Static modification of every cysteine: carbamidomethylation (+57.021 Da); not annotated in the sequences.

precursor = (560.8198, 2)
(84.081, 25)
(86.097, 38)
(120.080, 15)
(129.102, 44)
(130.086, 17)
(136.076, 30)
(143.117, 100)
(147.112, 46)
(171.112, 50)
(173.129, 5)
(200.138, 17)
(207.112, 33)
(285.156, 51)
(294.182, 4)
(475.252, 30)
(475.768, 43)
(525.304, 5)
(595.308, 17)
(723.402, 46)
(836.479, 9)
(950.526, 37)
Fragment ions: Imm-K-NH3 at 84.08 | Imm-L/I at 86.10 | Imm-F at 120.08 | y1-H2O+ at 129.10 | y1-NH3+ at 130.09 | a2+ at 143.12 | y1+ at 147.11 | b2+ at 171.11 | b3+ at 285.16 | y2+ at 294.18 | y8++ at 475.77 | y9++ at 525.30 | y5+ at 595.31 | y6+ at 723.40 | y7+ at 836.48 | y8+ at 950.53
Suggested sequence: AVNIKTEAFK - 99%
Calculated mass: 1119.6288 Da
Explained intensity: 83%
Bond coverage: 7 of 9
Protein: Glutaminase-asparaginase (ansB, Q88K39)
Protein's organism: Pseudomonas putida
Neutral mass: 1119.625 Da
Residues the ladder does not order: T6-A8

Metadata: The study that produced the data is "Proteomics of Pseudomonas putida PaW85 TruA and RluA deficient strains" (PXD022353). Organism(s): Pseudomonas putida KT2440. The study asks how loss of the tRNA pseudouridine synthases TruA or RluA changes the proteome of Pseudomonas putida, in relation to an elevated mutation frequency. Wild-type, truA deletion and rluA deletion strains were grown in three independent cultures each to mid-log phase and compared by label-free whole-cell proteomics. Experimental condition: strain: PaW85 (KT2440 isogenic); material: whole cells; genotype: wild type; medium: M9 glucose + casamino acids; time: mid-log phase. Digestion enzyme: trypsin. Instrument for these spectra: LTQ Orbitrap XL.